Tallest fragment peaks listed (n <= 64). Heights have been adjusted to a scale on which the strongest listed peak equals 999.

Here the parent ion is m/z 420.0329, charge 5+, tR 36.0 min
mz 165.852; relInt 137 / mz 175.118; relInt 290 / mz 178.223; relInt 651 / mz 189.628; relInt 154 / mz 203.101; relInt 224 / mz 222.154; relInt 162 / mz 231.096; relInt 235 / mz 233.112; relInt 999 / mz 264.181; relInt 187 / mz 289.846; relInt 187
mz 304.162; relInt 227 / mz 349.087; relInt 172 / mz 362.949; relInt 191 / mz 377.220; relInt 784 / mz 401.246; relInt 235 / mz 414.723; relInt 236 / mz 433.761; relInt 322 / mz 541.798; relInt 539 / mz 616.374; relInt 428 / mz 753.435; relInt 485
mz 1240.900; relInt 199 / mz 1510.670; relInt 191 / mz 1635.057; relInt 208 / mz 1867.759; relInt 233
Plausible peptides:
* TEETLKQALTDIHALKER 90%
Modifications: none
Chemical formula: C90H154N26O31
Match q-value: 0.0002
Protein: Succinate dehydrogenase flavoprotein subunit (sdhA, I7FYK4)
Protein's organism: Mycolicibacterium smegmatis
Observed mass: 2095.128 Da
Peaks accounted for:
y(1): 175.118
a(2): 203.101
b(2): 231.096
y(2): 304.162
y(6)++: 377.220
y(7)++: 433.761
y(9)++: 541.798
y(5): 616.374
y(6): 753.435

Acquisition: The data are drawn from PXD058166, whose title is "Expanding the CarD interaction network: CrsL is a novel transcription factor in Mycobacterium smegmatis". Organism(s): Mycolicibacterium smegmatis. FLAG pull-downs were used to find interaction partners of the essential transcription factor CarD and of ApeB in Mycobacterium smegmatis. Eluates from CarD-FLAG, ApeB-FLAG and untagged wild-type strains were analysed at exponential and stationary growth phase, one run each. Recorded for this sample: material: cells; genotype: wild type (untagged); time: stationary phase (24 h); medium: Middlebrook 7H9 with 0.2% glycerol and 0.05% Tween 80; extract: anti-FLAG immunoprecipitation eluate. enzyme=trypsin. These are HCD spectra acquired on Orbitrap Fusion Lumos.